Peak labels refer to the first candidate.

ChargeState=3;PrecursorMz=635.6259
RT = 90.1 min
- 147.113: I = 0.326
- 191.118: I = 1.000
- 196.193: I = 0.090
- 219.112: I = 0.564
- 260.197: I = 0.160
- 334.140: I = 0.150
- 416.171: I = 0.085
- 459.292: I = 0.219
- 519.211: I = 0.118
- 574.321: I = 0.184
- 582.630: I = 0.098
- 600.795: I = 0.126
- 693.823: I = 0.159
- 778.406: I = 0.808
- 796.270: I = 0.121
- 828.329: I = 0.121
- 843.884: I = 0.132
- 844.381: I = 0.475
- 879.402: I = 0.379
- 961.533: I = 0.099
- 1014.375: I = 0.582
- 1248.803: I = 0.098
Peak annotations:
y1	147.113
a2	191.118
b2	219.112
y2	260.197
b3	334.140
y4	459.292
b5	519.211
y5	574.321
y11++	600.795
y13++	693.823
y7	778.406
y16++	843.884
y17++	879.402
b10	1014.375
Call: FADNAADTADIGFDAQLK + a sodium ion in place of a proton (+21.982 Da) (site open)
Match confidence: fairly high
From protein: Flagellin (hag, P02968); Measured neutral mass: 1903.856 Da

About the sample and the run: Organisms in this study: Escherichia coli and Bacillus subtilis subsp. subtilis 6051-HGW. The proteins underwent trypsin digestion. Spectra from Q Exactive Plus, fragmentation method HCD.